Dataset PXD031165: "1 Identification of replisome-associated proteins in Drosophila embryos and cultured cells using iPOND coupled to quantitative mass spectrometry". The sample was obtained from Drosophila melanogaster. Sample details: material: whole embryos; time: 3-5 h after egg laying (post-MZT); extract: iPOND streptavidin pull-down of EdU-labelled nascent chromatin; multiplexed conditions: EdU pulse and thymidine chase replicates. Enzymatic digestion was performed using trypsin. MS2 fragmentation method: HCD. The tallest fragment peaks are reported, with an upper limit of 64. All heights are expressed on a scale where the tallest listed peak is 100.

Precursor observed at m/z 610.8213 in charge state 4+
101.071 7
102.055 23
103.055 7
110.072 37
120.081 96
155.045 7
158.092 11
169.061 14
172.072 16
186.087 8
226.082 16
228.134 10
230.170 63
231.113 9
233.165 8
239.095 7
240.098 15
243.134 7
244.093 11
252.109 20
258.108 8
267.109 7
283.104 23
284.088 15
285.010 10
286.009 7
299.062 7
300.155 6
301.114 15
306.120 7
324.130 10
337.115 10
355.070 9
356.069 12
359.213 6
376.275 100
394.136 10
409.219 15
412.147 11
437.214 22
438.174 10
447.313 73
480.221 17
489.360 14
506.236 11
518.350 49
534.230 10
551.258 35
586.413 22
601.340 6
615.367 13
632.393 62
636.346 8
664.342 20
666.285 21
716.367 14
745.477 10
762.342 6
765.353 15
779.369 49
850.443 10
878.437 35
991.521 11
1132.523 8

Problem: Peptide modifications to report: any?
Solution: Yes, record a TMT 6/10/11-plex tag on K20.

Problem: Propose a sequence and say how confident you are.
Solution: LGEHNIDVLEGNEQFINAAK(tmt), probability 99%

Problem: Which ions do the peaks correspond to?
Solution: 376.275 [y1+] | 447.313 [y2+] | 518.350 [y3+] | 632.393 [y4+] | 745.477 [y5+] | 300.155 [b3+] | 437.214 [b4+] | 551.258 [b5+] | 664.342 [b6+] | 779.369 [b7+] | 878.437 [b8+] | 991.521 [b9+] | 615.367 [y4-NH3+] | 534.230 [b5-NH3+] | 762.342 [b7-NH3+] | 409.219 [a4+] | 636.346 [a6+] | 850.443 [a8+] | 158.092 [internal-NA-CO] | 172.072 [internal-GN] | 186.087 [internal-NA] | 226.082 [internal-NE-H2O] | 228.134 [internal-NI] | 240.098 [internal-EQ-H2O] | 243.134 [internal-LE] | 244.093 [internal-NE] | 252.109 [internal-HN] | 258.108 [internal-EQ] | 267.109 [internal-EH] | 283.104 [internal-EGN-H2O] | 301.114 [internal-EGN] | 306.120 [internal-GEH-H2O] | 324.130 [internal-GEH] | 438.174 [internal-GEHN] | 480.221 [internal-HNID] | 101.071 [Q immonium] | 102.055 [E immonium] | 110.072 [H immonium] | 120.081 [F immonium] | 230.170 [whole tag]

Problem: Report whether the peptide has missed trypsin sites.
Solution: No site was missed.

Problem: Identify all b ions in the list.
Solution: b3, b4, b5, b6, b7, b8 and b9.

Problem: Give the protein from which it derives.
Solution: Trypsin (P00761, Sus scrofa), residues 58 to 77.

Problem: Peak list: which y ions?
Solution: y1, y2, y3, y4 and y5.